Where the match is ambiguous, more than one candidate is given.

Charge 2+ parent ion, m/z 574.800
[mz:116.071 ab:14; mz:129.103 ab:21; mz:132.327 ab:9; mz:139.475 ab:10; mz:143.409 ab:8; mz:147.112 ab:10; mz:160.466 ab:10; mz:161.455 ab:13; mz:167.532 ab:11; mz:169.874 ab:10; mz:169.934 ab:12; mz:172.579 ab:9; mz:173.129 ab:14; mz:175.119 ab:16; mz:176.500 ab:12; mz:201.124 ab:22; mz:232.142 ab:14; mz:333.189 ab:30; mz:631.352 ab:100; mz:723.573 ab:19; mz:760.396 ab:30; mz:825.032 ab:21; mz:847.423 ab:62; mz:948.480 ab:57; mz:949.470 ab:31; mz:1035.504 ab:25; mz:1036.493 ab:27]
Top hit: LSTSENALTGR (confidence 0.99)
Modifications: none
Cleavages seen: 8 of 10
Protein match: Aryl hydrocarbon receptor nuclear translocator (ARNT, P27540)
Species: Homo sapiens
Precursor neutral mass: 1147.585 Da
Residues the ladder does not order: N6-L8
Labelled peaks:
| m/z | ion |
|---|---|
| 631.352 | y6 |
| 847.423 | y8 |
| 948.480 | y9 |
| 760.396 | y7 |
| 333.189 | y3 |
| 1035.504 | y10 |
| 201.124 | b2 |
| 175.119 | y1 |
| 232.142 | y2 |
| 173.129 | a2 |

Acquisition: The sample comes from Homo sapiens. Fragmentation method: HCD.